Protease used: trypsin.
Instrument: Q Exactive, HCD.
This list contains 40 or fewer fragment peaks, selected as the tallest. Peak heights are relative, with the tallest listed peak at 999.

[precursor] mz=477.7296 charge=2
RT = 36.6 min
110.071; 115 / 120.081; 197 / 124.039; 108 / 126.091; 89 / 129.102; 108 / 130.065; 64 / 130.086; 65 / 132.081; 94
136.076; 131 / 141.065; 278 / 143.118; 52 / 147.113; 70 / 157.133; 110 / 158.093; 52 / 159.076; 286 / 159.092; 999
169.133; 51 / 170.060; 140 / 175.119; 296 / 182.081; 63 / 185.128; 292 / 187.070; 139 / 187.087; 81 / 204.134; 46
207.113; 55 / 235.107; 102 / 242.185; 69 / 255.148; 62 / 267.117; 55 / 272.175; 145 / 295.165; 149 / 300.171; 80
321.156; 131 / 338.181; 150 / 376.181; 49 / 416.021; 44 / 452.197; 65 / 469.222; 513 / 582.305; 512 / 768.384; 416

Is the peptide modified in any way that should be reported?
Negative.

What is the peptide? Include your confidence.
{"GEWLMYR": "very high"}

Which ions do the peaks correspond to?
175.119	y1 +R
338.181	y2 +Y
469.222	y3 +M
582.305	y4 +L
768.384	y5 +W
187.070	b2 +GE
158.093	y1-NH3
321.156	y2-NH3
452.197	y3-NH3
376.181	y5-NH3(2+)
159.076	a2
272.175	WL-CO internal
300.171	WL internal
136.076	immonium Y
159.092	immonium W

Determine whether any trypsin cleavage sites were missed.
Missed sites: 0.

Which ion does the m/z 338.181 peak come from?
The annotation at m/z 338.181 is y2, which stands for the last 2 residues (YR), charge 1+.

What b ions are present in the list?
b2.